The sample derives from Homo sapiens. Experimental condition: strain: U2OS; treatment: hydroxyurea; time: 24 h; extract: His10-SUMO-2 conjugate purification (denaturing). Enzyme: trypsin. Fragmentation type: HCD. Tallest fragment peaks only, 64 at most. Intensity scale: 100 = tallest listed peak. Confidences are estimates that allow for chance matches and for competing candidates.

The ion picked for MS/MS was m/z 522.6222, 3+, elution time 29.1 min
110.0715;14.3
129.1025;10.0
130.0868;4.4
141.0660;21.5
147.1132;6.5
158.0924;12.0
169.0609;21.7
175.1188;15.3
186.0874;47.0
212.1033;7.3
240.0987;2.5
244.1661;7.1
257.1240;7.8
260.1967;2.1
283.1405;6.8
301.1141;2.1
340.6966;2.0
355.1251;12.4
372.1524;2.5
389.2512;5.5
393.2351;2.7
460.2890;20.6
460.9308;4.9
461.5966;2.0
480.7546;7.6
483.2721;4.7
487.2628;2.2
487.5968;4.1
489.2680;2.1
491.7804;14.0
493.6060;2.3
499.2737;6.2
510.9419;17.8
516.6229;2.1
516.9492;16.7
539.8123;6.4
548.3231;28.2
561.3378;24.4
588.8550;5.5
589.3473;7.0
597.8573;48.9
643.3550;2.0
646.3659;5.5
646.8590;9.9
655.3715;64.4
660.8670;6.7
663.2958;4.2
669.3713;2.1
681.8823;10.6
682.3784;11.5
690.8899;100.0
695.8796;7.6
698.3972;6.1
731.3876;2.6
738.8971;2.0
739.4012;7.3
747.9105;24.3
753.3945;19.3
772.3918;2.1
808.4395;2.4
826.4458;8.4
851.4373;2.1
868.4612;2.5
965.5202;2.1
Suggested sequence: ANADVIRQHTATIR (prob. 99%)
Mods: none
Elemental formula: C65H112N24O21
Error: +0.9 ppm
Explained intensity: 78%
Bonds covered: 12 of 13
Taxon: Homo sapiens
Order taken from the database: T12-I13
Fragment assignments: 110.07 [Imm-H] | 158.09 [a2] | 169.06 [b2-NH3] | 175.12 [y1] | 186.09 [b2] | 240.10 [b3-NH3] | 257.12 [b3] | 301.11 [internal NAD] | 340.70 [y6-H2O^2] | 355.13 [b4-NH3] | 372.15 [b4] | 389.25 [y3] | 460.29 [y4] | 460.93 [y12^3] | 483.27 [y8-NH3^2] | 491.78 [y8^2] | 516.62 [precursor-H2O^3] | 516.95 [precursor-NH3^3] | 539.81 [y9-NH3^2] | 548.32 [y9^2] | 561.34 [y5] | 588.86 [y10-H2O^2] | 589.35 [y10-NH3^2] | 597.86 [y10^2] | 646.37 [y11-H2O^2] | 646.86 [y11-NH3^2] | 655.37 [y11^2] | 681.88 [y12-H2O^2] | 682.38 [y12-NH3^2] | 690.89 [y12^2] | 698.40 [y6] | 739.40 [y13-NH3^2] | 747.91 [y13^2] | 808.44 [y7-H2O] | 826.45 [y7] | 851.44 [b8-NH3] | 868.46 [b8] | 965.52 [y8-NH3]